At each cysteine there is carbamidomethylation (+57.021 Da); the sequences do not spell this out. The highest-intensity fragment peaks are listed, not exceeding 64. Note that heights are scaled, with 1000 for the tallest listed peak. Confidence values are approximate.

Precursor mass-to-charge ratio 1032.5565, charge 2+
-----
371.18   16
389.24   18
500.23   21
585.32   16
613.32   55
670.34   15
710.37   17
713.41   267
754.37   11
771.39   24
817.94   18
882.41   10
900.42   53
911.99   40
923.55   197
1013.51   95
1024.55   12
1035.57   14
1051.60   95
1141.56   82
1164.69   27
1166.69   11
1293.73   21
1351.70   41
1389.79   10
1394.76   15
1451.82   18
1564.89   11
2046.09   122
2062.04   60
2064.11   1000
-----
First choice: IEQELGTEIQPIPQVIEK, confident, 99%
PTMs: none
Formula: C92H154N22O31
Share of listed intensity explained: 84%
Organism: Periconia digitata
Explained peaks: [(2064.11, "prec"), (713.41, "y6"), (923.55, "y8"), (1051.60, "y9"), (1013.51, "b9"), (1141.56, "b10"), (613.32, "b5"), (900.42, "b8"), (1351.70, "b12"), (1164.69, "y10"), (1293.73, "y11"), (500.23, "b4"), (389.24, "y3"), (585.32, "a5"), (670.34, "b6"), (1564.89, "y14"), (882.41, "b8-H2O")]

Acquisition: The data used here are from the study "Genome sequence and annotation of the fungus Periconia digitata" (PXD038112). Origin (species): Periconia digitata. Sample details: strain: Y3 (CNCM I-4278); material: mycelium. Enzyme used for proteolysis: trypsin. Note that the instrument was timsTOF Pro.